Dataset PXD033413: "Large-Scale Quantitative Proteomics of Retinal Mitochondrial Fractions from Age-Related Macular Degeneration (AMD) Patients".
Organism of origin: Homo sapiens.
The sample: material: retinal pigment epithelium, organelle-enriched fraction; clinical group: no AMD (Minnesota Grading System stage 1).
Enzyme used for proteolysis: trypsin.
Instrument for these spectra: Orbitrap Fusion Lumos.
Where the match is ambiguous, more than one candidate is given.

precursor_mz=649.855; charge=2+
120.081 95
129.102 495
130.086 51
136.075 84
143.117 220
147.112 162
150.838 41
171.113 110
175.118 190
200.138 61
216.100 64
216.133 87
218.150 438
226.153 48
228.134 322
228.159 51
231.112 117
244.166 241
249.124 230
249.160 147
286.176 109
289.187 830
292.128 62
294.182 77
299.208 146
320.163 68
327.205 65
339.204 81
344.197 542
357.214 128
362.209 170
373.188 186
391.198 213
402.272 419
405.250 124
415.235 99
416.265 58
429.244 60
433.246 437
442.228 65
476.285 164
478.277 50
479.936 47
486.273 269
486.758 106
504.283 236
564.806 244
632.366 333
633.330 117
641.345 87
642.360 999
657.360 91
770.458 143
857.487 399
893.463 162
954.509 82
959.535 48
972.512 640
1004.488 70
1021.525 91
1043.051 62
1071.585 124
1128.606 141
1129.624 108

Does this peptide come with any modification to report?
Modifications to report: none.

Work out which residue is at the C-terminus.
The residue is arginine (R).

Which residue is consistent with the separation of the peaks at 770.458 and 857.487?
Peak-to-peak difference 87.029; matches serine (S), residue mass 87.032.

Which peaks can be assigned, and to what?
642.360,y5
972.512,y8
857.487,y7
228.134,b3
564.806,y10(2+)
143.117,a2
175.118,y1
299.208,a4
770.458,y6
1128.606,y10
1071.585,y9
171.113,b2
486.758,y8(2+)
657.360,b7
641.345,precursor-NH3(2+)
954.509,y8-H2O
442.228,b5
327.205,b4
200.138,a3
429.244,y7(2+)
416.265,y3

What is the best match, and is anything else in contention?
1. GLGVDSKPELQR, probability 99%

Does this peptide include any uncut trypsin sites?
There are none.